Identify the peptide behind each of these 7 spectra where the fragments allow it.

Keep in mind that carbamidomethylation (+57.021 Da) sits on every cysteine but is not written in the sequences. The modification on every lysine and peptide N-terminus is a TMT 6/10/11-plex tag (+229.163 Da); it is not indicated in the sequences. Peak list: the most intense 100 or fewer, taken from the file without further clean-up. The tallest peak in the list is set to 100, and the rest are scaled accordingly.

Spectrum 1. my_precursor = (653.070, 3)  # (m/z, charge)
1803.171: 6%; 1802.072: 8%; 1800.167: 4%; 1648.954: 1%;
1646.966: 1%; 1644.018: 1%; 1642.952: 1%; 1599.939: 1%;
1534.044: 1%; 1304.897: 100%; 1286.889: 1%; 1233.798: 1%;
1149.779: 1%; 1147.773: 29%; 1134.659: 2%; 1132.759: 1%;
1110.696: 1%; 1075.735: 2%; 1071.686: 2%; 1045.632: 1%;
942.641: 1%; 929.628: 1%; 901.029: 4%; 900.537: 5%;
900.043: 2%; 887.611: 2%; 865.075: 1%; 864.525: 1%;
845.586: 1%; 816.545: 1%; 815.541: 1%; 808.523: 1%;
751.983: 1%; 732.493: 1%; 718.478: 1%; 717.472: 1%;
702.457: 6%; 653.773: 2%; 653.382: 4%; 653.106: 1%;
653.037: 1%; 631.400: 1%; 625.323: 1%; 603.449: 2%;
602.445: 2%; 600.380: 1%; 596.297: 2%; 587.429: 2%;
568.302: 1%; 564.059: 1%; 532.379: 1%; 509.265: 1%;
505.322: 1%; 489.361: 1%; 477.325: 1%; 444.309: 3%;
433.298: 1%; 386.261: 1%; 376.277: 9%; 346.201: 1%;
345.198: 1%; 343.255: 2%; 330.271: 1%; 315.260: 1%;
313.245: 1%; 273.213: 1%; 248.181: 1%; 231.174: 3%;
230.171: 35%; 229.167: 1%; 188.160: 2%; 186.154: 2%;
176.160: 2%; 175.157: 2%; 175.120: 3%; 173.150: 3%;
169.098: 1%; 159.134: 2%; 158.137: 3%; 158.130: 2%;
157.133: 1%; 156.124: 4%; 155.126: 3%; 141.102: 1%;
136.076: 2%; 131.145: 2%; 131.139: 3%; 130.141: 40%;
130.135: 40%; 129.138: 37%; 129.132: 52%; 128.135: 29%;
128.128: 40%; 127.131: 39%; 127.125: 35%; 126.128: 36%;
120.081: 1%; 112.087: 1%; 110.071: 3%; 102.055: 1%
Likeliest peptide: MKETFKEK (prob. 0.90)
Peak annotations: imm E 102.055, imm F 120.081, tag reporter 126.128, tag reporter 127.125, tag reporter 127.131, tag reporter 128.128, tag reporter 128.135, tag reporter 129.132, tag reporter 129.138, tag reporter 130.135, tag reporter 130.141, tag reporter 131.139, tag reporter 131.145, whole tag 230.171, whole tag+i 231.174, y1 376.277, y2 505.322, b2 718.478, y5 1110.696

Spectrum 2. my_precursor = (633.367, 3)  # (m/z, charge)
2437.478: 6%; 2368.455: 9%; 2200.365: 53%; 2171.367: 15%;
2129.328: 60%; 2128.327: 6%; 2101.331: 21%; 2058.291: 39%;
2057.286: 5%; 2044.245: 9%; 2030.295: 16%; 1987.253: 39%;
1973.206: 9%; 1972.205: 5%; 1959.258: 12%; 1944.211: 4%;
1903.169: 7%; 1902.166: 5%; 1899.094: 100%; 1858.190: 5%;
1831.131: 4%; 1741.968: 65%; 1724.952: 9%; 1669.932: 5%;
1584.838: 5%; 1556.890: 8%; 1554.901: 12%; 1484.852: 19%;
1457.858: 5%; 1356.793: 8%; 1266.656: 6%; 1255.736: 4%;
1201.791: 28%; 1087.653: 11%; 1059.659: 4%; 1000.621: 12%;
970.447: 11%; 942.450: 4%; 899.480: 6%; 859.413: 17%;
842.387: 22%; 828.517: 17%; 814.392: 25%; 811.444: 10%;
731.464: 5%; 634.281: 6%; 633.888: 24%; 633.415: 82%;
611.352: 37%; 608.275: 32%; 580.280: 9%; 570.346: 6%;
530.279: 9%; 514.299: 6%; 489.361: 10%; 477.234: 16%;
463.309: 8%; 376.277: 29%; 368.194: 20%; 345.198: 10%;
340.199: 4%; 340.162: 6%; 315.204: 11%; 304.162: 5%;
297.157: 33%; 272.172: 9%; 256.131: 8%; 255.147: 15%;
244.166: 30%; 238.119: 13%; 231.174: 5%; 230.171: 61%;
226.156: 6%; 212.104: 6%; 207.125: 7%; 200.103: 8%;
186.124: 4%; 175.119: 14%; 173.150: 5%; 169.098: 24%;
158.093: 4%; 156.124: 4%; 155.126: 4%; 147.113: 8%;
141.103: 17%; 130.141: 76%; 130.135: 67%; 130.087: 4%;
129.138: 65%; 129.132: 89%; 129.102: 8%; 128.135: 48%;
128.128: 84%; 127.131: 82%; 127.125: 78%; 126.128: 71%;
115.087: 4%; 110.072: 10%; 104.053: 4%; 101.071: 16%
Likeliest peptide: DANIKSPTAQAAPR (prob. 0.90)
Peak annotations: imm Q 101.071, tag reporter 126.128, tag reporter 127.125, tag reporter 127.131, tag reporter 128.128, tag reporter 128.135, tag reporter 129.132, tag reporter 129.138, tag reporter 130.135, tag reporter 130.141, y1-17 158.093, y1 175.119, whole tag 230.171, whole tag+i 231.174, y2-17 255.147, y2 272.172, b1 345.198, b3 530.279, y8 811.444, b5 1000.621, a6 1059.659, b6 1087.653, y10 1255.736, b9 1356.793, b10 1484.852

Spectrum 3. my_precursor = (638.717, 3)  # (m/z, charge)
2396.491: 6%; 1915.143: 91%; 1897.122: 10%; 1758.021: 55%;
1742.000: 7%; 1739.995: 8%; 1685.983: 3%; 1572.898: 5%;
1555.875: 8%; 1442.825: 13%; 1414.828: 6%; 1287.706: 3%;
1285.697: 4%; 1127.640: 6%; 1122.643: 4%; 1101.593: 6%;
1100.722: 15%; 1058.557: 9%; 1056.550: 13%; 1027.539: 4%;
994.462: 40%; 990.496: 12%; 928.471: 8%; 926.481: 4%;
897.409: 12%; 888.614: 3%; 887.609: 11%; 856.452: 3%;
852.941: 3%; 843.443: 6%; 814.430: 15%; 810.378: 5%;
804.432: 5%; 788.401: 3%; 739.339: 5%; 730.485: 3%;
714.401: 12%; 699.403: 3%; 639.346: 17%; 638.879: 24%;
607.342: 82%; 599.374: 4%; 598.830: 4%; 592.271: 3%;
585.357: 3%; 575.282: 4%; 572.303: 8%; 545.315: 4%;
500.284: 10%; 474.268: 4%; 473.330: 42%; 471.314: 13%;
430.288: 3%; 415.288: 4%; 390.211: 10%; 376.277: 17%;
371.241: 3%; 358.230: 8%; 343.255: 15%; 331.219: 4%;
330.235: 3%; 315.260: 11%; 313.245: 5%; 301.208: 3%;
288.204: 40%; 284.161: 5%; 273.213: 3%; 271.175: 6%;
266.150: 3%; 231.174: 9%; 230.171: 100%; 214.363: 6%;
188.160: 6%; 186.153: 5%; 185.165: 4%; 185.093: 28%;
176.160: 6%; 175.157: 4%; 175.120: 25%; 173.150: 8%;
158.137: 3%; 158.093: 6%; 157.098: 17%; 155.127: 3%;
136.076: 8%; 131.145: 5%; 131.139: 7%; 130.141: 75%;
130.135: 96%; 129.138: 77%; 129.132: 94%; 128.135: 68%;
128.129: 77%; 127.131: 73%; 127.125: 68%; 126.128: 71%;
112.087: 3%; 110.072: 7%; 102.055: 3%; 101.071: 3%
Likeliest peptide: IQNNDNVGKPK (prob. 0.99)
Peak annotations: imm Q 101.071, tag reporter 126.128, tag reporter 127.125, tag reporter 127.131, tag reporter 128.129, tag reporter 128.135, tag reporter 129.132, tag reporter 129.138, tag reporter 130.135, tag reporter 130.141, tag reporter 131.139, tag reporter 131.145, whole tag 230.171, whole tag+i 231.174, a1 315.260, b1 343.255, y1 376.277, b2 471.314, y2 473.330, b3 585.357, y7-18^2 599.374, b4 699.403, b5 814.430, y4 887.609, y4+i 888.614, b6 928.471, b7 1027.539, y6 1100.722

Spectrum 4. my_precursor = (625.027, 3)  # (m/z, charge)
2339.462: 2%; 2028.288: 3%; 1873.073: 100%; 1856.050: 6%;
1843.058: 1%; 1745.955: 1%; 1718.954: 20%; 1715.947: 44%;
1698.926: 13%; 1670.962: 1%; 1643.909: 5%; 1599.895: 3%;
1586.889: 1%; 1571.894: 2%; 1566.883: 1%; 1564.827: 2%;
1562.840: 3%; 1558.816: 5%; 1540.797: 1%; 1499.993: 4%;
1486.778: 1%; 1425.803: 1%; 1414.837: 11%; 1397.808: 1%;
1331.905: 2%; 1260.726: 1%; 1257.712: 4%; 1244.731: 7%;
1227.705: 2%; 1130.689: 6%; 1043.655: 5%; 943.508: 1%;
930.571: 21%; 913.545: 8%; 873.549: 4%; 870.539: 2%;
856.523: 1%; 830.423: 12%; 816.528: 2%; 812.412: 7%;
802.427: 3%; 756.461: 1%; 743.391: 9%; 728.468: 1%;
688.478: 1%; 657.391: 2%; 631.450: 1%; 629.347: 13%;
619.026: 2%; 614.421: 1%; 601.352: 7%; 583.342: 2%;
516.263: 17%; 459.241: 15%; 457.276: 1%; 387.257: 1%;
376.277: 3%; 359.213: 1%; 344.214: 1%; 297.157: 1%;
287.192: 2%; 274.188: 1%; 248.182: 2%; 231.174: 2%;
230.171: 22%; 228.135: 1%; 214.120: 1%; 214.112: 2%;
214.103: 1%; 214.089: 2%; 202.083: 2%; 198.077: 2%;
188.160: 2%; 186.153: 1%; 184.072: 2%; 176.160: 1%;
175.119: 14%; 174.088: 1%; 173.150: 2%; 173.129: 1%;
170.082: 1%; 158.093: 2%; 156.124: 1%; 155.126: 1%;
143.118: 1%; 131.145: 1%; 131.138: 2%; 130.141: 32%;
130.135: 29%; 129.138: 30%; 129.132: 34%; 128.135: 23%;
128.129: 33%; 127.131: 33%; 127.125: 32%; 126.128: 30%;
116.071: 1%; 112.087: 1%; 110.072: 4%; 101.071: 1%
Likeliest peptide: GGDGINSIGGGQKVR (prob. 0.99)
Peak annotations: imm Q 101.071, imm R-17 112.087, tag reporter 126.128, tag reporter 127.125, tag reporter 127.131, tag reporter 128.129, tag reporter 128.135, tag reporter 129.132, tag reporter 129.138, tag reporter 130.135, tag reporter 130.141, tag reporter 131.138, tag reporter 131.145, y1-17 158.093, y1 175.119, int IGG 228.135, whole tag 230.171, whole tag+i 231.174, y2 274.188, b1 287.192, b2 344.214, y7-17^2 457.276, b3 459.241, b4 516.263, a5 601.352, y3-17 614.421, precursor-18^3 619.026, b5 629.347, y3 631.450, b6 743.391, a7 802.427, b7-18 812.412, y5 816.528, b7 830.423, y6-17 856.523, y6 873.549, y7-17 913.545, y7 930.571, b8 943.508, y8 1043.655, y9 1130.689, y10-17 1227.705, y10 1244.731, y12-17 1397.808, y12 1414.837, a13 1571.894, y14 1586.889, b13 1599.895, precursor 1873.073

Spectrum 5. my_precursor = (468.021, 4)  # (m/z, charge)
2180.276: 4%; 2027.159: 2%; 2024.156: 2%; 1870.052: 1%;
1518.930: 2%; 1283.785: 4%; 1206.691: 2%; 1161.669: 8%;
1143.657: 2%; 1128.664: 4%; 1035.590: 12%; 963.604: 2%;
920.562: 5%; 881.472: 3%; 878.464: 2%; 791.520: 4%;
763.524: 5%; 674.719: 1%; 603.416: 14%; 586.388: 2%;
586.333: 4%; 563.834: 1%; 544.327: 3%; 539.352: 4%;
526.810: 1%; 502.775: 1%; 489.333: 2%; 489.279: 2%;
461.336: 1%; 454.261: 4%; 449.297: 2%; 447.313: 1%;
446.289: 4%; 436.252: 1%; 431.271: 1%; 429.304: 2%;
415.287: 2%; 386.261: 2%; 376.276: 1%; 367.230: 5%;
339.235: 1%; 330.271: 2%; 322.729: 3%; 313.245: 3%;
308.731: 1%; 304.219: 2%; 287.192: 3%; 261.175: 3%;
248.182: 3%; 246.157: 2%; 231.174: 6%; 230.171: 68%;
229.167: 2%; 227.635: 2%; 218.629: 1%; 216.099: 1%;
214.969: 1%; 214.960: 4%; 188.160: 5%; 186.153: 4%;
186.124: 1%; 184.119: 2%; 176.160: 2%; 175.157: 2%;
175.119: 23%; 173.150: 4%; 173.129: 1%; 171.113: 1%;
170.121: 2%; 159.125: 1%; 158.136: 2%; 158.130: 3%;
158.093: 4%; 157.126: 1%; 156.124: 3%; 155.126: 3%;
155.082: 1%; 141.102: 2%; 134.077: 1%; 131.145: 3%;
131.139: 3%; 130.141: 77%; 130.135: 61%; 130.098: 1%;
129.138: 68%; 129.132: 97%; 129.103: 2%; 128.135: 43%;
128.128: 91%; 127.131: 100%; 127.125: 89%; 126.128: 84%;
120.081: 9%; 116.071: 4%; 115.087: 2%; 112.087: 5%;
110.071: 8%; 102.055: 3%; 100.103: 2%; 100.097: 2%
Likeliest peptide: HSIEKETPTNVR (prob. 0.90)
Peak annotations: imm E 102.055, imm H 110.071, imm R-17 112.087, tag reporter 126.128, tag reporter 127.125, tag reporter 127.131, tag reporter 128.128, tag reporter 128.135, tag reporter 129.132, tag reporter 129.138, tag reporter 130.135, tag reporter 130.141, tag reporter 131.139, tag reporter 131.145, y1-17 158.093, y1 175.119, b1^2 184.119, b2-18^2 218.629, b2^2 227.635, whole tag 230.171, whole tag+i 231.174, a1 339.235, b1 367.230, b2-18 436.252, b2 454.261, y4 489.279, a3 539.352, y5 586.333

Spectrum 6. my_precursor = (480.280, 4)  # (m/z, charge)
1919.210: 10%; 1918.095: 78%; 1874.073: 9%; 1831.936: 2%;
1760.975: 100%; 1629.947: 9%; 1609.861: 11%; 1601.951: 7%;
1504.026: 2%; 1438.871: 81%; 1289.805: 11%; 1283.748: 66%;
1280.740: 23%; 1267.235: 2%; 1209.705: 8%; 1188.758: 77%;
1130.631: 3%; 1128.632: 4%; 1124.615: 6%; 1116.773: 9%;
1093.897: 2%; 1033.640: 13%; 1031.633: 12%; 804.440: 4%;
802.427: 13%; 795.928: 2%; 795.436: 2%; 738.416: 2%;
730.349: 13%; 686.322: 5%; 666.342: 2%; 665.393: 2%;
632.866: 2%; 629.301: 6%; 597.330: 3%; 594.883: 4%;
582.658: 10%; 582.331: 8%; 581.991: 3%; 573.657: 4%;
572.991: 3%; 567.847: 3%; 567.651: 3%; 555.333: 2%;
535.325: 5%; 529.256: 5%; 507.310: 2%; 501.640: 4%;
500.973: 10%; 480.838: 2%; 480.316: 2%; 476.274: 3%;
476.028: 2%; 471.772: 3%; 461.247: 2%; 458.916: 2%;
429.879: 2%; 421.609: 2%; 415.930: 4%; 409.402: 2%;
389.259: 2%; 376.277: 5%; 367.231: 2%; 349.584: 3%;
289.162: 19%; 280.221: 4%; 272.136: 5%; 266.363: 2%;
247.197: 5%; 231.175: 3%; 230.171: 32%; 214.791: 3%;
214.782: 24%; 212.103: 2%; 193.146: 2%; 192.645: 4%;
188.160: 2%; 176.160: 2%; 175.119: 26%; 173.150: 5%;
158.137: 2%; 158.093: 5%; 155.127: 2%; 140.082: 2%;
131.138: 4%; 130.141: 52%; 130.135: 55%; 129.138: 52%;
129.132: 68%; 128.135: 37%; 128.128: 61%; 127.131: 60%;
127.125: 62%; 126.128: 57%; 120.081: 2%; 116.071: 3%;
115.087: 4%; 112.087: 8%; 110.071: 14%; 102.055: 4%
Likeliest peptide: KEKDTPNENR (prob. 0.99)
Peak annotations: imm E 102.055, imm R-17 112.087, tag reporter 126.128, tag reporter 127.125, tag reporter 127.131, tag reporter 128.128, tag reporter 128.135, tag reporter 129.132, tag reporter 129.138, tag reporter 130.135, tag reporter 130.141, tag reporter 131.138, y1-17 158.093, y1 175.119, whole tag 230.171, whole tag+i 231.175, y2-17 272.136, y2 289.162, precursor-17^4 476.028, b7^3 500.973, b4^2 594.883, y5 629.301, y9^2 666.342, y6 730.349, b4 1188.758, b5 1289.805, a8 1601.951, b8 1629.947, precursor 1918.095

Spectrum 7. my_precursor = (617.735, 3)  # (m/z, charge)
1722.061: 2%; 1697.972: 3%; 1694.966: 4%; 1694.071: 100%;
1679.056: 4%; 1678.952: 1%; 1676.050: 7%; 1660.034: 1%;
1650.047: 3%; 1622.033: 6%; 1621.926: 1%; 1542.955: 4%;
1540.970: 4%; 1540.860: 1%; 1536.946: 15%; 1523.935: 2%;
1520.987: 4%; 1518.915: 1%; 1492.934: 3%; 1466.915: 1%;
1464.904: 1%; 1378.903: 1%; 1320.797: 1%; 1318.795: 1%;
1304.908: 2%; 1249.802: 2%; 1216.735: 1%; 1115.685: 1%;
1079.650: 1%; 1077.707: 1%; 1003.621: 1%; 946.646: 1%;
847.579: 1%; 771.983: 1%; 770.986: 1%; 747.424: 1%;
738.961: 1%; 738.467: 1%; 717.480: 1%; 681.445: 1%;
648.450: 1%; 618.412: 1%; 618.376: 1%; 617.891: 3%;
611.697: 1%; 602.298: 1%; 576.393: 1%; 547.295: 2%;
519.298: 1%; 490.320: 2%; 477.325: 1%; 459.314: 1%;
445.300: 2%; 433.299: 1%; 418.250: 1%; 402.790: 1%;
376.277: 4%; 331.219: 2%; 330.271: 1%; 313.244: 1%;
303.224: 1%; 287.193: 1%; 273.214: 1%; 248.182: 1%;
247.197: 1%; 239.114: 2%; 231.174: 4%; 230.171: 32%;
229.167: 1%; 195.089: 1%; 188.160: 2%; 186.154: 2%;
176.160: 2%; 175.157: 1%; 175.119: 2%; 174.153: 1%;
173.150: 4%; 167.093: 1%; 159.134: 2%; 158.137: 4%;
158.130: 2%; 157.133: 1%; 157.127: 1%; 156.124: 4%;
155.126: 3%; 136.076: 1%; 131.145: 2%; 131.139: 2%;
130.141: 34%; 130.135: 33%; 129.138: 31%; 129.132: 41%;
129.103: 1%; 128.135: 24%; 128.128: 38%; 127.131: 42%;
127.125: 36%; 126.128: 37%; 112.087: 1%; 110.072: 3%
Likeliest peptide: LVKFISSELK (prob. 0.55); TSEKVKNK at M+1 (prob. 0.05); other (prob. 0.40)
Another sequence also explains some of the peaks.
Peak annotations (first sequence): tag reporter 126.128, tag reporter 127.125, tag reporter 127.131, tag reporter 128.128, tag reporter 128.135, tag reporter 129.132, tag reporter 129.138, tag reporter 130.135, tag reporter 130.141, tag reporter 131.139, tag reporter 131.145, whole tag 230.171, whole tag+i 231.174, y1 376.277, b9^2 738.467, b4 946.646

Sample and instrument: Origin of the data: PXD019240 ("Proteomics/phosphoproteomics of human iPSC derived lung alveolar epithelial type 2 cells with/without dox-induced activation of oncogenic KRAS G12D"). Organism of origin: Homo sapiens. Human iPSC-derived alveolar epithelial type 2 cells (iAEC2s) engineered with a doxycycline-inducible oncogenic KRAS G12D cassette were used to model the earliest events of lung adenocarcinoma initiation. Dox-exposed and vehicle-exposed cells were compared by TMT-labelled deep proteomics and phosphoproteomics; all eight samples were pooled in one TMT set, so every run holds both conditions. Proteins were subjected to digestion with trypsin. Source instrument: Q Exactive HF-X. The peak lists were processed by MaxQuant, which moves fragments of known charge to their 1+ m/z.